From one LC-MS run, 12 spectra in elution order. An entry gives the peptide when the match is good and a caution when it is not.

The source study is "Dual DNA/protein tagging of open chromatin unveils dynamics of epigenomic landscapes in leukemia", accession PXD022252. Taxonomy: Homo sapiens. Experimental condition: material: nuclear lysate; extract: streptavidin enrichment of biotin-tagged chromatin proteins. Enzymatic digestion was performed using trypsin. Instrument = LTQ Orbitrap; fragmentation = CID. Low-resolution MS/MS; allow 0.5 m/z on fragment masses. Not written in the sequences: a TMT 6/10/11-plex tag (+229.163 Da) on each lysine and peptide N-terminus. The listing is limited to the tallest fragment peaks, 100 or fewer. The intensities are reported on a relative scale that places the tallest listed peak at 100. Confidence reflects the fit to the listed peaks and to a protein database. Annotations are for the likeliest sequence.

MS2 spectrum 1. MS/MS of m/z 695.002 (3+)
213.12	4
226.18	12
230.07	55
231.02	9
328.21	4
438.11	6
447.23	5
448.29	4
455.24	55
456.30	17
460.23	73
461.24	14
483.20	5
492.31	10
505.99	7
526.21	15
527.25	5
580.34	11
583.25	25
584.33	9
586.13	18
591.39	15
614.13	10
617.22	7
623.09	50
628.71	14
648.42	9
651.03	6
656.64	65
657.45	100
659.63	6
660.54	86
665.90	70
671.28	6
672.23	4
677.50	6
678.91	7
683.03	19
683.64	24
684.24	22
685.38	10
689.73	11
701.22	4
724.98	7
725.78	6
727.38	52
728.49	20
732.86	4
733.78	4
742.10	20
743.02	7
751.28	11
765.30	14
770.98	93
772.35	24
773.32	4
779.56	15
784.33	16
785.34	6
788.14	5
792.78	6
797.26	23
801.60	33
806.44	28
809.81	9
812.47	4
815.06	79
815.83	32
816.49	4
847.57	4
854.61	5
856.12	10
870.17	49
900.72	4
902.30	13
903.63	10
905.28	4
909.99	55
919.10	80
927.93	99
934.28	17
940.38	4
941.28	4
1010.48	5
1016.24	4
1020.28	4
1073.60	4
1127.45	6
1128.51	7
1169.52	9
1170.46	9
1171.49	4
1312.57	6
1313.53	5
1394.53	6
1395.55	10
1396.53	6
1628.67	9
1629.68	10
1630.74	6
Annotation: 230.07 = y2 +PN, 455.24 = y4 +PQ, 526.21 = y5 +A, 583.25 = y6 +G, 684.24 = y7 +T, 902.30 = y9 +MS, 460.23 = b2 +TE, 727.38 = b5 +PGI, 784.33 = b6 +G, 1010.48 = b8 +PE, 591.39 = b10 2+ +GN, 1312.57 = b11 +M, 656.64 = b11 2+, 751.28 = b13 2+ +ST, 779.56 = b14 2+ +G, 1628.67 = b15 +A, 815.06 = b15 2+, 927.93 = b17 2+ +PQ, 213.12 = y2-NH3, 438.11 = y4-NH3, 742.10 = b13-H2O 2+, 456.30 = y4 isotope, 461.24 = b2 isotope, 527.25 = y5 isotope, 584.33 = y6 isotope, 685.38 = y7 isotope, 728.49 = b5 isotope, 785.34 = b6 isotope, 1313.53 = b11 isotope, 1629.68 = b15 isotope
Match: TEPGIGPEGNMSTGAPQPN - 0.99

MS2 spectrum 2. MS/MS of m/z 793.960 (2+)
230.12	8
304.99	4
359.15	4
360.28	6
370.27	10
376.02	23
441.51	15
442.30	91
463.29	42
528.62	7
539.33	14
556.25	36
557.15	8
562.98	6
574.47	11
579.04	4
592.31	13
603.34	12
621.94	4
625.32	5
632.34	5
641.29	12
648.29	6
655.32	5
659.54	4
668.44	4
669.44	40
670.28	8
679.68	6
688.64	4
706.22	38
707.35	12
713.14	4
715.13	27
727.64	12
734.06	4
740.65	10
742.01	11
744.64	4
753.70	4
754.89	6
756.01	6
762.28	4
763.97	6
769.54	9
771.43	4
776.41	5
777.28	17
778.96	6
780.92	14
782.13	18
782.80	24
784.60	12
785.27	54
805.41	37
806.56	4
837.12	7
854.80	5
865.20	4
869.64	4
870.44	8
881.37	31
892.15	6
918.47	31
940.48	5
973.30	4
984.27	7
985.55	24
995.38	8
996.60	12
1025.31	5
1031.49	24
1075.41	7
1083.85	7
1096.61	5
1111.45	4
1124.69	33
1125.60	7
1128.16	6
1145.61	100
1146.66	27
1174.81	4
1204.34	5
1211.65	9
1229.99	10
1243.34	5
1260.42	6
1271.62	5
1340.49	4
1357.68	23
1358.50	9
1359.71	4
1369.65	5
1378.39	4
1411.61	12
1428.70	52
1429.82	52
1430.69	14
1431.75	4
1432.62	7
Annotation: 376.02 = y1 +K, 463.29 = y2 +S, 592.31 = y3 +E, 706.22 = y4 +N, 805.41 = y5 +V, 918.47 = y6 +L, 1031.49 = y7 +I, 1145.61 = y8 +N, 442.30 = b2 +PD, 556.25 = b3 +N, 669.44 = b4 +I, 881.37 = b6 +LV, 995.38 = b7 +N, 1124.69 = b8 +E, 1211.65 = b9 +S, 359.15 = y1-NH3, 539.33 = b3-NH3, 641.29 = a4, 1096.61 = a8, 785.27 = precursor-H2O 2+, 557.15 = b3 isotope, 670.28 = b4 isotope, 707.35 = y4 isotope, 806.56 = y5 isotope, 1125.60 = b8 isotope, 1146.66 = y8 isotope
Match: PDNILVNESK - 0.99

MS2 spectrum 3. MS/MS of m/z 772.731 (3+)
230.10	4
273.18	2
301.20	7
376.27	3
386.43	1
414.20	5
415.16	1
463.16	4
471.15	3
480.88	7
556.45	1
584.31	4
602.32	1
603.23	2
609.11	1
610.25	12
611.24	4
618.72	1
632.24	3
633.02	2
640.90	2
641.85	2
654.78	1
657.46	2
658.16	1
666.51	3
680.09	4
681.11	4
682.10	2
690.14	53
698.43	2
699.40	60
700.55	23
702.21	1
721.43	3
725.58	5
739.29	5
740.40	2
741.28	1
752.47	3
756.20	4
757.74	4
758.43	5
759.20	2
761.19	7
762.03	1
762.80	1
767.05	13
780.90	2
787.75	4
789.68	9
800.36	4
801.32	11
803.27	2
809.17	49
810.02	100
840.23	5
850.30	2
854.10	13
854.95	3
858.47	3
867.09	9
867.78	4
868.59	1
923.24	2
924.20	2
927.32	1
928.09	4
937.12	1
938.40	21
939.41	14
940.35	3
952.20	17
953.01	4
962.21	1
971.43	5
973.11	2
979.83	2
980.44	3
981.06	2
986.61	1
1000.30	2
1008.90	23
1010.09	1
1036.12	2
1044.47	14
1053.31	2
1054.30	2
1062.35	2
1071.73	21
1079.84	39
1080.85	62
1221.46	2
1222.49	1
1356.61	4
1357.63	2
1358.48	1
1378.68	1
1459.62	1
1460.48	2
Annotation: 376.27 = y1 +K, 463.16 = y2 +S, 610.25 = y3 +F, 739.29 = y4 +E, 938.40 = y6 +AQ, 666.51 = y9 2+ +QQD[Cation:Na], 809.17 = y12 2+ +TGQ, 867.09 = y13 2+ +D, 952.20 = y15 2+ +GL, 1008.90 = y16 2+ +L, 301.20 = b1 +A, 414.20 = b2 +L, 471.15 = b3 +G, 584.31 = b4 +L, 699.40 = b5 +D, 800.36 = b6 +T, 690.14 = b11 2+, 789.68 = b13 2+ +AQ, 854.10 = b14 2+ +E, 850.30 = y5-NH3, 273.18 = a1, 767.05 = precursor-H2O 3+, 415.16 = b2 isotope, 611.24 = y3 isotope, 700.55 = b5 isotope, 740.40 = y4 isotope, 939.41 = y6 isotope
Match: ALGLDTGQQQDAQEFSK with a sodium ion in place of a proton (+21.982 Da); the site is not settled - 0.90

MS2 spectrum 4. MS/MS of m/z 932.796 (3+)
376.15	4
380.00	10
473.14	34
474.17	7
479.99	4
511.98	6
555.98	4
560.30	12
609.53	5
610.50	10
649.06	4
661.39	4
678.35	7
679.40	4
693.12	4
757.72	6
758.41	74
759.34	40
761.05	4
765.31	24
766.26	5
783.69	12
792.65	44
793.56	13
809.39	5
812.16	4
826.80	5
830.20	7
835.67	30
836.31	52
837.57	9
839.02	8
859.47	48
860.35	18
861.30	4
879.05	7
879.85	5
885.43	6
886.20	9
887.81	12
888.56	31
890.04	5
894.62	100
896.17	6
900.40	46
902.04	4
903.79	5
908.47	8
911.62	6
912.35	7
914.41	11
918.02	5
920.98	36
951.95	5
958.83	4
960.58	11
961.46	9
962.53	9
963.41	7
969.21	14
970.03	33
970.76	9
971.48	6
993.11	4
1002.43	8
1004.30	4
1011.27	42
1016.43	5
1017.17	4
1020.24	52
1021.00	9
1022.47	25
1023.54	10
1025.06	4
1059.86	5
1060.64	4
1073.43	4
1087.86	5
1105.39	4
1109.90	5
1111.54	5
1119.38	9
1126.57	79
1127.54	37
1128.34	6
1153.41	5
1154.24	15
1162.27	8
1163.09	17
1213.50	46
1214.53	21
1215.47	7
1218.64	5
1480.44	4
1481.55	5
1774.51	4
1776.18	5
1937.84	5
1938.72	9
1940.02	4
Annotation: 376.15 = y1 +K, 473.14 = y2 +P, 560.30 = y3 +S, 661.39 = y4 +T, 758.41 = y5 +P, 380.00 = y5 2+, 859.47 = y6 +T, 1022.47 = y7 +Y, 1218.64 = y9 +PV, 792.65 = y12 2+ +PTS[Phospho], 836.31 = y13 2+ +S, 1016.43 = y16 2+ +PTY, 678.35 = b4, 765.31 = b5 +S, 1126.57 = b8 +PTY, 1213.50 = b9 +S, 887.81 = b14 2+, 1937.84 = b15 +Y, 969.21 = b15 2+, 1020.24 = b16 2+ +T, 1119.38 = b18 2+ +PT, 826.80 = y13-H2O 2+, 908.47 = y14-H2O 2+, 839.02 = b14-H3PO4 2+, 960.58 = b15-H2O 2+, 970.76 = b16-H3PO4 2+, 1011.27 = y17-H3PO4 2+ or b16-H2O 2+, 1162.27 = b20-H3PO4 2+ or b19 2+, 900.40 = precursor-H3PO4 3+, 474.17 = y2 isotope, 679.40 = b4 isotope, 759.34 = y5 isotope, 766.26 = b5 isotope, 860.35 = y6 isotope, 1023.54 = y7 isotope, 1127.54 = b8 isotope, 1214.53 = b9 isotope
Match: YSPTSPTYSPTS[Phospho]PVYTPTSPK - 0.95

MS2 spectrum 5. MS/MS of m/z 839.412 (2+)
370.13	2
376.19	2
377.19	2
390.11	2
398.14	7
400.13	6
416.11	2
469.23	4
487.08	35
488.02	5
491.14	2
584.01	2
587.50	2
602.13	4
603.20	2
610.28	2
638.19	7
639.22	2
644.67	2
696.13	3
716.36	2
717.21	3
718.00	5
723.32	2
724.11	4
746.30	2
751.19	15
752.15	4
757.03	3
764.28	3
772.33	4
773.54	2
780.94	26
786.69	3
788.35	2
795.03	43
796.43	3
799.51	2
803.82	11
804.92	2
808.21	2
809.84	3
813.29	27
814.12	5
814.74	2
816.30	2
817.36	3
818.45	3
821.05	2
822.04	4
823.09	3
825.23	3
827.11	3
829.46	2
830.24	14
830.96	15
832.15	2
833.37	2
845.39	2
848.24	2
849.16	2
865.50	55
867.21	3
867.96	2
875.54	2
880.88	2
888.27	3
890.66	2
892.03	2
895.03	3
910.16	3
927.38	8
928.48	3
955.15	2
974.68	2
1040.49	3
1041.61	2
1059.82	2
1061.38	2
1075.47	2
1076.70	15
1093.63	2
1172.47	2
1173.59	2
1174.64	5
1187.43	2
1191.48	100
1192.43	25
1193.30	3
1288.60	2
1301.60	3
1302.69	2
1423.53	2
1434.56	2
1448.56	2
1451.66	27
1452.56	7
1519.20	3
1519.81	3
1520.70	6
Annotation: 390.11 = y3 +YHA, 487.08 = y4 +P, 602.13 = y5 +D, 716.36 = y6 +N, 813.29 = y7 +P, 927.38 = y8 +N, 1040.49 = y9 +L, 1301.60 = y11 +NF, 491.14 = b2 +FN, 638.19 = b3 +F, 751.19 = b4 +L, 865.50 = b5 +N, 1076.70 = b7 +PN, 1191.48 = b8 +D, 1288.60 = b9 +P, 1451.66 = b10 +Y, 795.03 = b11 2+ +H, 469.23 = y4-H2O, 1174.64 = b8-NH3, 1434.56 = b10-NH3, 723.32 = a4, 830.24 = precursor-H2O 2+, 488.02 = y4 isotope, 603.20 = y5 isotope, 639.22 = b3 isotope, 752.15 = b4 isotope, 814.12 = y7 isotope, 928.48 = y8 isotope, 1041.61 = y9 isotope, 1192.43 = b8 isotope, 1302.69 = y11 isotope, 1452.56 = b10 isotope
Match: FNFLNPNDPYHA - 0.99

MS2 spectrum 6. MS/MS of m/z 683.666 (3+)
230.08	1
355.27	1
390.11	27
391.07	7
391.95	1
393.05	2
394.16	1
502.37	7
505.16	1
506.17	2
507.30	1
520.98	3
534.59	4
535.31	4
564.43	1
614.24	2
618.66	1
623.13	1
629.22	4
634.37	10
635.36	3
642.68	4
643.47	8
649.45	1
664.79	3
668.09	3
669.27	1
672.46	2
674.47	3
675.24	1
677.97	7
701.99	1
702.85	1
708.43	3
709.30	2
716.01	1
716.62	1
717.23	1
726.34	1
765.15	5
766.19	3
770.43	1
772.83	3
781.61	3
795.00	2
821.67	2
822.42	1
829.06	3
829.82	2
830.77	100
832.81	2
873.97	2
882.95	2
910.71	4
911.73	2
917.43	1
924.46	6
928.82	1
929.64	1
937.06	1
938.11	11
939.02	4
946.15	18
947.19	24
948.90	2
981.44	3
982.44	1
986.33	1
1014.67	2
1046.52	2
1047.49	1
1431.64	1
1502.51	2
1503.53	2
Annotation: 390.11 = y3 +SQR, 765.15 = y6 +FID, 502.37 = y8 2+ +SE[Cation:Na], 708.43 = y11 2+ +PWE, 829.06 = y13 2+ +IQ, 393.05 = b1 +Y, 506.17 = b2 +I, 634.37 = b3 +Q, 1046.52 = b6 +PWE, 642.68 = b8 2+ +SE[Cation:Na], 830.77 = b11 2+ +FID, 873.97 = b12 2+ +S, 938.11 = b13 2+ +Q, 391.07 = y3 isotope, 507.30 = b2 isotope, 635.36 = b3 isotope, 766.19 = y6 isotope, 1047.49 = b6 isotope
Match: YIQPWESEFIDSQR with a sodium ion in place of a proton (+21.982 Da) (unlocalised) - 0.90

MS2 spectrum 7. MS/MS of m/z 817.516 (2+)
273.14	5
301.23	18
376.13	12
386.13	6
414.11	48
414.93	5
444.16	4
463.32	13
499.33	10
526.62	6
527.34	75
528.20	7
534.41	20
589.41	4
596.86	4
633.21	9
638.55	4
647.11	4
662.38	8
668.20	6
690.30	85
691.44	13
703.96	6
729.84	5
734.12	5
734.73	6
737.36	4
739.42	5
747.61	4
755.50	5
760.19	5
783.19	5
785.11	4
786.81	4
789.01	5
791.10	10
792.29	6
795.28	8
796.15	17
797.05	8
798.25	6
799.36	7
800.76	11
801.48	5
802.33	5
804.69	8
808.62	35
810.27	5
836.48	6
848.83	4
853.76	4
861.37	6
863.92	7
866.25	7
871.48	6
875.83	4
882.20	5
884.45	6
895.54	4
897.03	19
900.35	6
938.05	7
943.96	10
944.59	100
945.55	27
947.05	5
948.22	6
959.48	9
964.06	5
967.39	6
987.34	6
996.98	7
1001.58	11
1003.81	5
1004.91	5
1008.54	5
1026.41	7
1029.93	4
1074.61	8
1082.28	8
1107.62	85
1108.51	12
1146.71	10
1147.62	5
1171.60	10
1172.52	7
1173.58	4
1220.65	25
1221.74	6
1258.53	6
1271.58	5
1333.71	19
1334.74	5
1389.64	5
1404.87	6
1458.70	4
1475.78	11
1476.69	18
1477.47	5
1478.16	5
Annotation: 376.13 = y1 +K, 463.32 = y2 +S, 534.41 = y3 +A, 633.21 = y4 +V, 944.59 = y7 +PLT, 1107.62 = y8 +Y, 1220.65 = y9 +I, 1333.71 = y10 +L, 301.23 = b1 +A, 414.11 = b2 +L, 527.34 = b3 +I, 690.30 = b4 +Y, 1001.58 = b7 +PLT, 1171.60 = b9 +VA, 273.14 = a1, 386.13 = a2, 499.33 = a3, 662.38 = a4, 808.62 = precursor-H2O 2+, 414.93 = b2 isotope, 528.20 = b3 isotope, 691.44 = b4 isotope, 945.55 = y7 isotope, 1108.51 = y8 isotope, 1172.52 = b9 isotope, 1221.74 = y9 isotope, 1334.74 = y10 isotope
Match: ALIYPLTVASK - 0.99

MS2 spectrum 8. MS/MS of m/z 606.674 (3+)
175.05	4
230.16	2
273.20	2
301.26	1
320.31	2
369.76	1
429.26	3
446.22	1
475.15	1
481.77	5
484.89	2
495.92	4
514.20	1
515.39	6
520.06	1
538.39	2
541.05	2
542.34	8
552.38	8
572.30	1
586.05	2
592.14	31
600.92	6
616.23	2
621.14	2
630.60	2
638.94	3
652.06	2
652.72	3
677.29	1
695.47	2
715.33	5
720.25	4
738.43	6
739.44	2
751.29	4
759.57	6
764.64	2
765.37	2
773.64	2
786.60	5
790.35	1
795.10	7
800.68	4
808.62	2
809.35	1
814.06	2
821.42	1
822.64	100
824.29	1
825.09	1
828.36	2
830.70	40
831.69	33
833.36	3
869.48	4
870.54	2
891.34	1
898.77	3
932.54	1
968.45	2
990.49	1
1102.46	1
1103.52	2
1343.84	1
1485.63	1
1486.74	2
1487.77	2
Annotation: no ion series assigned
Match: unassigned

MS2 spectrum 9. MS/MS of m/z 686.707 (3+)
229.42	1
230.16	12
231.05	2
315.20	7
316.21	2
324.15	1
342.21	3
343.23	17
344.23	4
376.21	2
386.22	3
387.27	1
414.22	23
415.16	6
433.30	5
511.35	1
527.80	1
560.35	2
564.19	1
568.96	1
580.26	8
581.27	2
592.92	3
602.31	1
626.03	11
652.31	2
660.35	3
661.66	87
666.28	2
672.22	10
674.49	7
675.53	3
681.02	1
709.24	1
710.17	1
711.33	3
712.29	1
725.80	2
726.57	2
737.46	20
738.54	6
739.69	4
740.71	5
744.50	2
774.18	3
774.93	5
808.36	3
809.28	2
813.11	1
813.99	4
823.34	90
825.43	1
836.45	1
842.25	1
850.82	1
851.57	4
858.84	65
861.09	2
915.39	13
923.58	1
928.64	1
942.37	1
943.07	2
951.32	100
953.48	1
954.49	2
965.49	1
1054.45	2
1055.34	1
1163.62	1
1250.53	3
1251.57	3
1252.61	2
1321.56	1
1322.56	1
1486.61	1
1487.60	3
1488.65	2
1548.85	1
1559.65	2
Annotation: no ion series assigned
Match: no reliable match

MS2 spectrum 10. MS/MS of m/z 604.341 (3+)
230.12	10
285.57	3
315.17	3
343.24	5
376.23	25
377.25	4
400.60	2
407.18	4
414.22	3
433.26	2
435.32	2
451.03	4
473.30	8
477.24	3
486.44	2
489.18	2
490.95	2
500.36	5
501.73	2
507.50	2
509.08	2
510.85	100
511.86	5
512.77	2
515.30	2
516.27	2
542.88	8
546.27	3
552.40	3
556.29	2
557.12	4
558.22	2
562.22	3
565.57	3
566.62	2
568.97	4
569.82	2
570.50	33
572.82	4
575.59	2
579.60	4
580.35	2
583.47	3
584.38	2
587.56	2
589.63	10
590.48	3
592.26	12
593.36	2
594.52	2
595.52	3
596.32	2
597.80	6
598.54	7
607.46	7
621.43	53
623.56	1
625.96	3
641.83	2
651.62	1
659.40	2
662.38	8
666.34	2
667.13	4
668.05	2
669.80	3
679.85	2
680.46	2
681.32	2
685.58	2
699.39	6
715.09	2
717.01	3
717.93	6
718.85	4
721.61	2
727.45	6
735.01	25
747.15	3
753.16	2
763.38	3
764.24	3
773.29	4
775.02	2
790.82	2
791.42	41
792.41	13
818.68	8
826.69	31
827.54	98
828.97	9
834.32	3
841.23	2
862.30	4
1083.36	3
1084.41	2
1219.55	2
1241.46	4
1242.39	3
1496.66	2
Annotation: no ion series assigned
Match: no peptide assigned

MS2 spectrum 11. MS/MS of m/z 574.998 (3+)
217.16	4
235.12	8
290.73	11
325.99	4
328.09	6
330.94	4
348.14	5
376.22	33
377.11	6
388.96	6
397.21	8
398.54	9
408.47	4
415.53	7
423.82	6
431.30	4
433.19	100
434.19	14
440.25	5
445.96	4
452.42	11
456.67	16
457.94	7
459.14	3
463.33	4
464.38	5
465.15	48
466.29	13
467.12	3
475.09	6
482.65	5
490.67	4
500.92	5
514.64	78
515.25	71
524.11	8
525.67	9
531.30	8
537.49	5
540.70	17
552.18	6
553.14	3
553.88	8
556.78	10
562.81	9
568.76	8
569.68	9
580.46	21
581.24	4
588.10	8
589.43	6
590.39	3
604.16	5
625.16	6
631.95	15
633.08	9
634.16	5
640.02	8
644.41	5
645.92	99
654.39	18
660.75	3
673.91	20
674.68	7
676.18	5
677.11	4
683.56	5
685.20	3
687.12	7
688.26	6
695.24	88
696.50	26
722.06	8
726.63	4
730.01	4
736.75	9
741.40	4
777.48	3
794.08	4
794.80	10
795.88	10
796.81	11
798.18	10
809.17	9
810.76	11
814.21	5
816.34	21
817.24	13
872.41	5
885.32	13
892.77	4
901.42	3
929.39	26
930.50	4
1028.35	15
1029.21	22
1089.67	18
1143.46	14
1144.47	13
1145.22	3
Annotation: 376.22 = y1 +K, 433.19 = y2 +G, 290.73 = y3 2+ +F, 695.24 = y4 +D, 816.34 = b5, 929.39 = b6 +L, 465.15 = b6 2+, 1028.35 = b7 +V, 514.64 = b7 2+, 1143.46 = b8 +D, 645.92 = b9 2+ +F, 377.11 = y1 isotope, 434.19 = y2 isotope, 817.24 = b5 isotope, 930.50 = b6 isotope, 1144.47 = b8 isotope
Match: LN[Deamidated]PNFLVDFGK - 0.50; alternatively LNPN[Deamidated]FLVDFGK - 0.45
Same sequence; the site is what is uncertain.

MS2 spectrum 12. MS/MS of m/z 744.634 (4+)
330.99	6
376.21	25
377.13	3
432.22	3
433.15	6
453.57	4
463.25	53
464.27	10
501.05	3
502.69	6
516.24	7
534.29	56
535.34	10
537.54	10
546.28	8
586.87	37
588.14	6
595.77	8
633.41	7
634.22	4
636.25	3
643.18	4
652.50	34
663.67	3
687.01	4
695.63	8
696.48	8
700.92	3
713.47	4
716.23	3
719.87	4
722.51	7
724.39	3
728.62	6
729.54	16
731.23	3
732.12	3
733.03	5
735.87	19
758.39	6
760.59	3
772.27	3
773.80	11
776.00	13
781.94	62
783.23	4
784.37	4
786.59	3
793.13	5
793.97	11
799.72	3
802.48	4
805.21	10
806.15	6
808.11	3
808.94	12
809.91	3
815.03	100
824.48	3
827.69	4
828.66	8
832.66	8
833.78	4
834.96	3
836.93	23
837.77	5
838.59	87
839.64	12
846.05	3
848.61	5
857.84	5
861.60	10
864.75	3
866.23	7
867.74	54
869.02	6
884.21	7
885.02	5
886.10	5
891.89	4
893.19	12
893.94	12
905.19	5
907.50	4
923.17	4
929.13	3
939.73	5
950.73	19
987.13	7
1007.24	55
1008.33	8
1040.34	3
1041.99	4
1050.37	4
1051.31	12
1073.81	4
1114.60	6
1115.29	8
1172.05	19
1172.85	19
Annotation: 376.21 = y1 +K, 463.25 = y2 +S, 534.29 = y3 +A, 633.41 = y4 +V, 836.93 = y13 2+, 758.39 = b5, 546.28 = b8 2+ +FVS, 652.50 = b10 2+ +VL, 950.73 = b15 2+, 1007.24 = b16 2+ +L, 1172.05 = b19 2+ +SQD, 377.13 = y1 isotope, 464.27 = y2 isotope, 535.34 = y3 isotope, 634.22 = y4 isotope
Match: EIQSAFVSVLSENDELSQDVASK and a sodium ion in place of a proton (+21.982 Da), position not fixed by the fragments - 0.90